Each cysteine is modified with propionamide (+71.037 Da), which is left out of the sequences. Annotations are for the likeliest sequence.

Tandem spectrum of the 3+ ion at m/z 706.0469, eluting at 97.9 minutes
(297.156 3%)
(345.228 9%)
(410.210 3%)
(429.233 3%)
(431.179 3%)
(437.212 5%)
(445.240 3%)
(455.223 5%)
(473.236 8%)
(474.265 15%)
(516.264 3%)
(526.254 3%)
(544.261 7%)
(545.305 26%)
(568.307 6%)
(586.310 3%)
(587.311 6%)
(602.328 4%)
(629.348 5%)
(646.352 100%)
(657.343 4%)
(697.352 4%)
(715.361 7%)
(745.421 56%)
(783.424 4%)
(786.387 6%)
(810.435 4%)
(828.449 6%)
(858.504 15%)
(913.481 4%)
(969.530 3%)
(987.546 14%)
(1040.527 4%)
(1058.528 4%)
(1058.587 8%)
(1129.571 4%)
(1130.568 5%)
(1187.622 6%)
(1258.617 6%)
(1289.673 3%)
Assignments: 345.228 is y3 +AVR | 474.265 is y4 +E | 545.305 is y5 +A | 646.352 is y6 +T | 745.421 is y7 +V | 858.504 is y8 +L | 987.546 is y9 +E | 1058.587 is y10 +A | 1187.622 is y11 +E | 473.236 is b6 | 715.361 is b8 +LE | 828.449 is b9 +L | 1058.528 is b11 +TE | 1129.571 is b12 +A | 1258.617 is b13 +E | 969.530 is y9-H2O | 455.223 is b6-H2O | 568.307 is b7-H2O | 697.352 is b8-H2O | 810.435 is b9-H2O | 1040.527 is b11-H2O | 445.240 is a6 | 429.233 is internal-SVLE | 431.179 is internal-TEAE | 1130.568 is b12+i
Sequence: GAASSVLELTEAELVTAEAVR
Confidence in the match: confident, 99%
Elemental formula: C90H154N24O34; Monoisotopic mass: 2115.1059 Da; Error: +6.1 ppm; Matched intensity: 84%; Cleavages seen: 12 of 20; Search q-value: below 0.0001; Species: Homo sapiens

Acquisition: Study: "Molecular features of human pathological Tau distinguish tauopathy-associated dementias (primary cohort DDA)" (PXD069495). Biological source: Homo sapiens. Sample details: material: cerebral cortex; clinical group: Alzheimer disease; extract: sarkosyl-insoluble fraction. Digest: trypsin. The experiment used timsTOF Pro as its mass spectrometer.